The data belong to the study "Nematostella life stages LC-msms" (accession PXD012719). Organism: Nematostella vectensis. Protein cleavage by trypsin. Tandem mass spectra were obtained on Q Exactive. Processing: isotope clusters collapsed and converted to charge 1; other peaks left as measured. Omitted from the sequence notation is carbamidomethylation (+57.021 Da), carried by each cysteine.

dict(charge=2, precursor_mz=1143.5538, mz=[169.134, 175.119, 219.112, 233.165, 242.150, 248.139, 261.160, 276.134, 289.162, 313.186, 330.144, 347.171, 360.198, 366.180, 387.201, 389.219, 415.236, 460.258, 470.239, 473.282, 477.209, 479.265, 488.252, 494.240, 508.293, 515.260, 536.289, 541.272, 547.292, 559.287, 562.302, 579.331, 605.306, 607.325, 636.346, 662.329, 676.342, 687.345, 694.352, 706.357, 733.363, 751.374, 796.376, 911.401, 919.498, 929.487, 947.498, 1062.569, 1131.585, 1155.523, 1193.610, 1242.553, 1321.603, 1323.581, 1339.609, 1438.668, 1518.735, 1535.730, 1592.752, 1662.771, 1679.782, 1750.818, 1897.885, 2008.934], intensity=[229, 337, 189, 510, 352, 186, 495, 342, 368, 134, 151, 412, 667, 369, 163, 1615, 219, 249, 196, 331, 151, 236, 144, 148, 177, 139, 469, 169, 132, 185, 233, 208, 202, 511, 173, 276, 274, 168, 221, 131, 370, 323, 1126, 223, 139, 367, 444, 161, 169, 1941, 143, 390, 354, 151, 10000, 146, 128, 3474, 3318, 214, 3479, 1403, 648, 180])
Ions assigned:
- 175.119: y1
- 219.112: FA internal
- 233.165: a2
- 242.150: LQ internal
- 248.139: QF-CO internal
- 261.160: b2
- 276.134: QF internal
- 289.162: y2
- 347.171: QFA internal
- 360.198: y3
- 389.219: b3
- 460.258: LQFA internal
- 473.282: y4
- 508.293: a4
- 536.289: b4
- 579.331: a5
- 607.325: b5
- 636.346: y5
- 676.342: b6-H2O
- 694.352: b6
- 733.363: b7-H2O
- 751.374: b7
- 796.376: y6
- 911.401: y7
- 919.498: a9
- 929.487: b9-H2O
- 947.498: b9
- 1131.585: b11
- 1155.523: y9
- 1242.553: y10
- 1321.603: y11-H2O
- 1339.609: y11
- 1438.668: y12
- 1535.730: y13
- 1592.752: y14
- 1662.771: y15-NH3
- 1679.782: y15
- 1750.818: y16
- 1897.885: y17
- 2008.934: y18-NH3
Best match: FLQFASGPVPSPFDCYLANR
How sure: 0.99
Formula: C106H152N26O29S
Calculated mass: 2285.0939 Da
Error: -0.4 ppm
Share of listed intensity explained: 89%
Cleavages seen: 17 of 19
Protein: cystathionine gamma-lyase (NEMVEDRAFT_v1g184363, A7S143)
Location: 236-255
Observed mass: 2285.093 Da
Order taken from the database: F1-L2, P12-F13